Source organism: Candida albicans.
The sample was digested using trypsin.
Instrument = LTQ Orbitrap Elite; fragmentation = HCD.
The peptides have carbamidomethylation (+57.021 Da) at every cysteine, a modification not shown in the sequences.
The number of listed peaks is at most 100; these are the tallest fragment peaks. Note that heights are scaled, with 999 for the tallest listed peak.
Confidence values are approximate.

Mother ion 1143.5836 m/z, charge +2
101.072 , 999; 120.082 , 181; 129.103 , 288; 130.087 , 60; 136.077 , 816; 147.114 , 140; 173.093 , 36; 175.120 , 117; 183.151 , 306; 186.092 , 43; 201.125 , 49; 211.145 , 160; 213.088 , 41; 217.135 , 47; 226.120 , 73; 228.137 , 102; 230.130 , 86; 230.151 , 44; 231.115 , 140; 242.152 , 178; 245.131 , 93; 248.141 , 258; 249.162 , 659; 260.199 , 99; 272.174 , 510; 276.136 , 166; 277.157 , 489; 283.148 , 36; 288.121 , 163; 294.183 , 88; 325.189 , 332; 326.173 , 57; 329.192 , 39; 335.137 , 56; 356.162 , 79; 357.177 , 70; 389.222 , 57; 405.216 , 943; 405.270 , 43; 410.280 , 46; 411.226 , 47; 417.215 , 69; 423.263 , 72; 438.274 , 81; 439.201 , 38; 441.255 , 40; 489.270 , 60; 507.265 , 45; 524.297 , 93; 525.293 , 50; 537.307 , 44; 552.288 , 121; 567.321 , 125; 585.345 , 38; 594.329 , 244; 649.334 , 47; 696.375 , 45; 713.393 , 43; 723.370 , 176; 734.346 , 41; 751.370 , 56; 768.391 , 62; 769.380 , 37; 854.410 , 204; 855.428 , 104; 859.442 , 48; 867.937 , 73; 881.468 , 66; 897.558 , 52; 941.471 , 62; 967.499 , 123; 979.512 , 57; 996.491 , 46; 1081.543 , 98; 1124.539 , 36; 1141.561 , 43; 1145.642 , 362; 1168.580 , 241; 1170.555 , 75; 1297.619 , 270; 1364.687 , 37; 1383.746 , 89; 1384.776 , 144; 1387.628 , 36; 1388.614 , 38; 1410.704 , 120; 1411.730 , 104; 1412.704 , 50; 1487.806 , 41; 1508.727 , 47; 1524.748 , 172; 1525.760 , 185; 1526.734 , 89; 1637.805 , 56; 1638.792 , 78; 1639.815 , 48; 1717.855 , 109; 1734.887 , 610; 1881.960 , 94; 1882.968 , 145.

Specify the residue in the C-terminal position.
K, lysine.

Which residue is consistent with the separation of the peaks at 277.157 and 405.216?
The gap comes to 128.059. The residue that fits is glutamine (Q), residue mass 128.059.

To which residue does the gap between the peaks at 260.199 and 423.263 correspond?
Subtraction gives 163.064, which matches the residue mass of tyrosine (Y) (163.063).

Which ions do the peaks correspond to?
* 147.11 = y1 +K
* 260.20 = y2 +I
* 423.26 = y3 +Y
* 537.31 = y4 +N
* 594.33 = y5 +G
* 723.37 = y6 +E
* 854.41 = y7 +M
* 967.50 = y8 +L
* 1081.54 = y9 +N
* 1168.58 = y10 +S
* 1297.62 = y11 +E
* 1410.70 = y12 +L
* 1524.75 = y13 +N
* 1734.89 = y15 +PI
* 1881.96 = y16 +F
* 277.16 = b2 +YL
* 405.22 = b3 +Q
* 552.29 = b4 +F
* 649.33 = b5 +P
* 129.10 = y1-H2O
* 130.09 = y1-NH3
* 1717.86 = y15-NH3
* 859.44 = b7-NH3
* 249.16 = a2
* 183.15 = int PI-CO
* 211.15 = int PI
* 217.14 = int FP-CO
* 228.14 = int IN
* 242.15 = int LQ
* 245.13 = int FP
* 248.14 = int QF-CO
* 276.14 = int QF
* 325.19 = int PIN
* 335.14 = int GNY
* 357.18 = int NLE
* 389.22 = int LQF
* 438.27 = int PINL
* 567.32 = int PINLE
* 101.07 = imm(Q)
* 120.08 = imm(F)
* 136.08 = imm(Y)
* 1525.76 = y13 13C
* 1882.97 = y16 13C

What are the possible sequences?
* YLQFPINLESNLMEGNYIK | firm, 99%

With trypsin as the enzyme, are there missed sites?
There are none.

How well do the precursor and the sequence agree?
Calculated m/z: 1143.5774; error: +5.4 ppm.